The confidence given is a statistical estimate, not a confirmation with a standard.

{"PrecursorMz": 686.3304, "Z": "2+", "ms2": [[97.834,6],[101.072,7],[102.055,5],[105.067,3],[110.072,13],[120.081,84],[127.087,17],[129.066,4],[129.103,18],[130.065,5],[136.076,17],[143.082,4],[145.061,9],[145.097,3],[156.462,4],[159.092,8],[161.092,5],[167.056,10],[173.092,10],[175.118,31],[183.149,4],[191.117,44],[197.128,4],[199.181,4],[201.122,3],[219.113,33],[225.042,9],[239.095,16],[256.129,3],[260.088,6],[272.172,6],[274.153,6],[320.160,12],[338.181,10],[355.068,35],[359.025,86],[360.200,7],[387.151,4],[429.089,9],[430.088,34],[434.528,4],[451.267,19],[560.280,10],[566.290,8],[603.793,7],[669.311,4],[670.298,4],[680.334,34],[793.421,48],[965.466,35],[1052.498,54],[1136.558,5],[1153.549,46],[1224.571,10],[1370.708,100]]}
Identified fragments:
| m/z | ion |
|---|---|
| 120.081 | imm. F |
| 136.076 | imm. Y |
| 145.097 | internal AT-CO |
| 173.092 | internal AT |
| 175.118 | y1 |
| 191.117 | a2 |
| 219.113 | b2 |
| 260.088 | internal SD(cam) |
| 320.160 | b3 |
| 338.181 | y2 |
| 451.267 | y3 |
| 566.290 | y4 |
| 603.793 | y10-H2O²⁺ |
| 680.334 | y5 |
| 793.421 | y6 |
| 965.466 | y7 |
| 1052.498 | y8 |
| 1153.549 | y9 |
| 1224.571 | y10 |
Sequences that fit:
- FATSD(cam)LNDLYR: 90%
PTMs: carbamidomethylation on D5
Calculated mass: 1370.6466 Da
Intensity explained: 52%
Residues the ladder does not order: none

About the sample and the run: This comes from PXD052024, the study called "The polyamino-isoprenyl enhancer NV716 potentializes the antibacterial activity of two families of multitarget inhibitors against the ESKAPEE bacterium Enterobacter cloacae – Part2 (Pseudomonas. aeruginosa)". Sample origin: Pseudomonas aeruginosa BWHPSA046. The sample: strain: PAO1; material: total cell lysate; extract: streptavidin enrichment of desthiobiotin-clicked proteins. Protein cleavage by trypsin. The instrument in this experiment was Q Exactive Plus. The peak lists were processed by MaxQuant, which moves fragments of known charge to their 1+ m/z.